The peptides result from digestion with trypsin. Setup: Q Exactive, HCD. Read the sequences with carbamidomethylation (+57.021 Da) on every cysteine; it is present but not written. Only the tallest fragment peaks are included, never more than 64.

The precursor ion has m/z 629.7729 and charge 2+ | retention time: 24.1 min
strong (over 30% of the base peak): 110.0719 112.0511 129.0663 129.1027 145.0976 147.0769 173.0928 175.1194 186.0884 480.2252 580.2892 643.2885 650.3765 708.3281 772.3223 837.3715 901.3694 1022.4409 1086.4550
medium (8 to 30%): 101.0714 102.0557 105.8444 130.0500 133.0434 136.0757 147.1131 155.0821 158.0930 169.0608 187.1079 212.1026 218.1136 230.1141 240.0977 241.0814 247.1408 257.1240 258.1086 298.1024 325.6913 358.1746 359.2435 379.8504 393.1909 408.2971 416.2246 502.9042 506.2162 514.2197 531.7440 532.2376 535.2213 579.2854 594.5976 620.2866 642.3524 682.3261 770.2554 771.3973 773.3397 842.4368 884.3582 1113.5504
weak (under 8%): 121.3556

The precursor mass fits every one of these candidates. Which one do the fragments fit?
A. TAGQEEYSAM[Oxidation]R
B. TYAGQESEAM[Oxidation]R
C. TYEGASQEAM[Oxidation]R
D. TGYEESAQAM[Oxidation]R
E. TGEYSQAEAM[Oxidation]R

A, sequence TAGQEEYSAM[Oxidation]R. Looking at matched b and y ions, we get 9 for A, 2 for B, 2 for C, 2 for D and 2 for E.

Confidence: 99%
Fragment matches: y1+ at 175.1194; y3+ at 393.1909; y4+ at 480.2252; y5+ at 643.2885; y7+ at 901.3694; y9+ at 1086.4550; b2+ at 173.0928; b3+ at 230.1141; b4+ at 358.1746; y1-NH3+ at 158.0930; y4-CH4SO+ at 416.2246; y6-CH4SO+ at 708.3281; y7-CH4SO+ at 837.3715; y8-H2O++ at 506.2162; y9-NH3++ at 535.2213; b2-H2O+ at 155.0821; b3-H2O+ at 212.1026; a2+ at 145.0976; internal-AGQ at 257.1240; imm(Q) at 101.0714; imm(E) at 102.0557; imm(Y) at 136.0757